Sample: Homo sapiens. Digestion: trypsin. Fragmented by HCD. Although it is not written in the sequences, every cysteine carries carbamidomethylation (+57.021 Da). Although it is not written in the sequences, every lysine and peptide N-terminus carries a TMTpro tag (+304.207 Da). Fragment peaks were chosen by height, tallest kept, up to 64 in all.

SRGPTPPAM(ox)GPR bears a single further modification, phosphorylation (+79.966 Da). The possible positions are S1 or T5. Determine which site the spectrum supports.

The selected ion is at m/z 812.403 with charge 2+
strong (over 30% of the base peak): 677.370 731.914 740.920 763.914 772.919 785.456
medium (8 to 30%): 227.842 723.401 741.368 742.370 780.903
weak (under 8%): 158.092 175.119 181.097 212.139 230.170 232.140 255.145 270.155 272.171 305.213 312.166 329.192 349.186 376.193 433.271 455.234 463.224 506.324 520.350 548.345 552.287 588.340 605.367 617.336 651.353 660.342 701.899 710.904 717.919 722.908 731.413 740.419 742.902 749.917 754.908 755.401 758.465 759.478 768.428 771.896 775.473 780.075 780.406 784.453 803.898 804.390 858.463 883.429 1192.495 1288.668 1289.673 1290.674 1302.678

When tested against b2 at 548.345 and b3 at 605.367, the placement at T5 holds and the placement at S1 does not. The modified residue is T5: SRGPT(ph)PPAM(ox)GPR.

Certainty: 0.99
Peak identities: 175.119: y1 | 272.171: y2 | 329.192: y3 | 741.368: y7 | 548.345: b2 | 605.367: b3 | 883.429: b5 | 158.092: y1-NH3 | 255.145: y2-NH3 | 312.166: y3-NH3 | 677.370: y7-CH4SO | 588.340: b3-NH3 | 785.456: b5-H3PO4 | 520.350: a2 | 780.406: precursor-CH4SO++ | 305.213: cleaved tag